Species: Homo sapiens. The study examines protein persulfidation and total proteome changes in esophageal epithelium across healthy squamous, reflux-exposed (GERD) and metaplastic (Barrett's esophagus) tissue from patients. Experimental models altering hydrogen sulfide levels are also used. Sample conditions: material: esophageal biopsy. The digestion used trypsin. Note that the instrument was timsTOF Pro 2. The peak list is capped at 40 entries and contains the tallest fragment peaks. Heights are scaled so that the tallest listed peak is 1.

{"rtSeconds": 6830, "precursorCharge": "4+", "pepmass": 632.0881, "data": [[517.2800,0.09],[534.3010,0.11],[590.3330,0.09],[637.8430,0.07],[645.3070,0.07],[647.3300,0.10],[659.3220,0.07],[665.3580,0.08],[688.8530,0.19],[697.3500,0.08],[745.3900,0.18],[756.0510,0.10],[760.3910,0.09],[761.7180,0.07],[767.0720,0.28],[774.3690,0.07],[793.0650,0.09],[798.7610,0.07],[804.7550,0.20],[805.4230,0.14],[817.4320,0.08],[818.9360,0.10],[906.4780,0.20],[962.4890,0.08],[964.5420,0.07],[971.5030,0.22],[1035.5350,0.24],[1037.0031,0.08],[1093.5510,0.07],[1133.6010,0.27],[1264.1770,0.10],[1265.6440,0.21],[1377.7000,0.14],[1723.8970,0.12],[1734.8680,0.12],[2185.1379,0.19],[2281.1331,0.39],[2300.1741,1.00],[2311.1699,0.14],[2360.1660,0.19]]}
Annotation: y4 at 517.2800, y11++ at 688.8530, y12++ at 745.3900, y19+++ at 767.0720, y20+++ at 804.7550, y13++ at 818.9360, y7 at 906.4780, y16-H2O++ at 962.4890, y16++ at 971.5030, y17++ at 1035.5350, y9 at 1133.6010, y14 at 1723.8970, y19-H2O at 2281.1331
Suggested sequence: LLN(+0.98)NKFASFIDKVQFLEQQNK
Confidence: 0.40
Runners-up: LLNN(+0.98)KFASFIDKVQFLEQQNK - 0.35; LLNNKFASFIDKVQFLEQQNK with an M+1 precursor - 0.15
Protein match: Keratin, type II cytoskeletal 4 (KRT4, P19013)
Position in protein: 143-163
Species: Homo sapiens
Neutral mass: 2524.323 Da